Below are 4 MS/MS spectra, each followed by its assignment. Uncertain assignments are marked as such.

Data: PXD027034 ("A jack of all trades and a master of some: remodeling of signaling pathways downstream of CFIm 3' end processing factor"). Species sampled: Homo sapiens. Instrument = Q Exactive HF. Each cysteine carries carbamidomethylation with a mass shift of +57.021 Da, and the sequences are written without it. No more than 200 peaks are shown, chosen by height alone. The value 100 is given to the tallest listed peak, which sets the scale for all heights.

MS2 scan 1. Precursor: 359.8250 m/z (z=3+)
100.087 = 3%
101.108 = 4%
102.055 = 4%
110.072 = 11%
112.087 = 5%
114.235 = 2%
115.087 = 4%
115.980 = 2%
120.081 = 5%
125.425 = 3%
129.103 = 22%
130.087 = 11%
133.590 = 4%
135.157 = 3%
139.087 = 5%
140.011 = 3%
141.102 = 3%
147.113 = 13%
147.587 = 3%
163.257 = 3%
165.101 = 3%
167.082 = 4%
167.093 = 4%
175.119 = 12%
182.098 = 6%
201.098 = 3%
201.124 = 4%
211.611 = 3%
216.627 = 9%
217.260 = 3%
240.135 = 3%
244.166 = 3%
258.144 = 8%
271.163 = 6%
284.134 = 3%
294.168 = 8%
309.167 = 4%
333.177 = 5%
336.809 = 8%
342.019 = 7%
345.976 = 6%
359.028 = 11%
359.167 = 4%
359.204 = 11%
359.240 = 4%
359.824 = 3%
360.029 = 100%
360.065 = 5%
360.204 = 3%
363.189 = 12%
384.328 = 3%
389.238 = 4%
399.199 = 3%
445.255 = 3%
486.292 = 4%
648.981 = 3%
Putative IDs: none found

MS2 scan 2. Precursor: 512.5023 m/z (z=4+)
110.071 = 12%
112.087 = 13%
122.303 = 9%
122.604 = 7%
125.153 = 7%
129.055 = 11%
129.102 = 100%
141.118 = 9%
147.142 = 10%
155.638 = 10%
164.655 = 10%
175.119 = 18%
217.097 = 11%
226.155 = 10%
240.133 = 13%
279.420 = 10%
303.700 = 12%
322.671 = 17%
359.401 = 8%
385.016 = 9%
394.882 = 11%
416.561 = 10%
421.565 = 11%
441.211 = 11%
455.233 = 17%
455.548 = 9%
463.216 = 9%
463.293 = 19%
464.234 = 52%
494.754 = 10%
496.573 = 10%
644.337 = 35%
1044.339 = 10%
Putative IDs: no confident match

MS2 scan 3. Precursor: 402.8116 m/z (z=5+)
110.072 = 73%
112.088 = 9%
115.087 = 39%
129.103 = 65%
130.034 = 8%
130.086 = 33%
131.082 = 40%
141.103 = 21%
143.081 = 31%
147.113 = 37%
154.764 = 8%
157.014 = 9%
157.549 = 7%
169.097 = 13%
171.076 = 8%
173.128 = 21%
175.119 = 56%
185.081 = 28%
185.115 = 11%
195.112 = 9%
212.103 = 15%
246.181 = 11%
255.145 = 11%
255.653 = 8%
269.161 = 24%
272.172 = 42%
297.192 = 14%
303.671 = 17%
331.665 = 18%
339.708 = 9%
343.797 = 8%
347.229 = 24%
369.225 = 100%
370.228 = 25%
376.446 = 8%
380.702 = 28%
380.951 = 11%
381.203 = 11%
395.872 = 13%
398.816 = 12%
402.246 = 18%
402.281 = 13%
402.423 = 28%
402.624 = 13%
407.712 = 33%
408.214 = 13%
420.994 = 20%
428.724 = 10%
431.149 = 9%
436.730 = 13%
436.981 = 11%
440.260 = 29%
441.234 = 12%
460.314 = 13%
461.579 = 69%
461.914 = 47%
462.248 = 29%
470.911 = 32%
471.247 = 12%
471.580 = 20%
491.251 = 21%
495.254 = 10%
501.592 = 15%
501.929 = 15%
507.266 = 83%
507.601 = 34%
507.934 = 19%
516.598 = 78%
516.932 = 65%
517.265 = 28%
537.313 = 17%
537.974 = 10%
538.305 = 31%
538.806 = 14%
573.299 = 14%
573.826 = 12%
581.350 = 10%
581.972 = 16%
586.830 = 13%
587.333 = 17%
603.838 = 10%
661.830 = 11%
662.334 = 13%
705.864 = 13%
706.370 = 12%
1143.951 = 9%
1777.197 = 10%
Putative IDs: no confident match

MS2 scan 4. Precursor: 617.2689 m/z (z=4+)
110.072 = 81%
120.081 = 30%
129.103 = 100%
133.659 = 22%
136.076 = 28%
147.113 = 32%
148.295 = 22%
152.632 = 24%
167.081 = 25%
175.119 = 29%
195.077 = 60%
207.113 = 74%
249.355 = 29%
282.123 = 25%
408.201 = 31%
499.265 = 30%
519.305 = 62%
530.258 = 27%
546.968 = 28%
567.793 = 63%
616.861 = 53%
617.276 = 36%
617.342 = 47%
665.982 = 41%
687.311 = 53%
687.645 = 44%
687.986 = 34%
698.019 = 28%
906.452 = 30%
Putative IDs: no reliable match